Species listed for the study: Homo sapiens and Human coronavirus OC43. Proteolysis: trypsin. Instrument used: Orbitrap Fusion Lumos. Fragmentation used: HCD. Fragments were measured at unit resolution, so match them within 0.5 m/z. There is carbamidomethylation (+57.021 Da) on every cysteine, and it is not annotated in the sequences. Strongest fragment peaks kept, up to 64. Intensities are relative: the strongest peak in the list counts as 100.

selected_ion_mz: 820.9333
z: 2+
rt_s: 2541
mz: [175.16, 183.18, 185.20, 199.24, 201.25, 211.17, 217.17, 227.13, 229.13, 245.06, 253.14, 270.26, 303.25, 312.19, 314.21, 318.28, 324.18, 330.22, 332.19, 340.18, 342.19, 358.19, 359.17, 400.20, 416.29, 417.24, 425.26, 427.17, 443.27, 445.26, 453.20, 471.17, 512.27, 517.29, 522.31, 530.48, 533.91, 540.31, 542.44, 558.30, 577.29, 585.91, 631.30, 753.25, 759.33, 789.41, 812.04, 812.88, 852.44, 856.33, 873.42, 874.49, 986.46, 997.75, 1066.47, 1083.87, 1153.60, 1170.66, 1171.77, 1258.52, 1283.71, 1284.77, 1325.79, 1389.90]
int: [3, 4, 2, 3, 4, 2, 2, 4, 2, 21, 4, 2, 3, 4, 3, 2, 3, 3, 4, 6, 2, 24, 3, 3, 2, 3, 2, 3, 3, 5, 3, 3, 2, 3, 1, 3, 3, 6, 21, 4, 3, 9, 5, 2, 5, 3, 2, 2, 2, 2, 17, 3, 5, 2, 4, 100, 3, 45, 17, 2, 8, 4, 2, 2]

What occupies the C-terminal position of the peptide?
Arginine, symbol R.

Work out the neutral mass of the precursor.
Result 1639.852 Da; calc: (m/z − 1.00728) × 2.

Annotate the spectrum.
175.16 → y_1 +R
303.25 → y_2 +Q
416.29 → y_3 +L
517.29 → y_4 +T
631.30 → y_5 +N
759.33 → y_6 +Q
873.42 → y_7 +N
986.46 → y_8 +I
542.44 → y_9++ +P
1170.66 → y_10 +S
585.91 → y_10++
1283.71 → y_11 +L
245.06 → b_2 +ED
358.19 → b_3 +L
471.17 → b_4 +L
558.30 → b_5 +S
1066.47 → y_9-NH3
1153.60 → y_10-NH3
227.13 → b_2-H2O
340.18 → b_3-H2O
453.20 → b_4-H2O
540.31 → b_5-H2O
330.22 → a_3
443.27 → a_4
359.17 → b_3 M+1
874.49 → y_7 M+1
1171.77 → y_10 M+1
1284.77 → y_11 M+1

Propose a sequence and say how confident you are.
EDLLSPINQNTLQR, probability 0.99

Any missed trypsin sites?
No.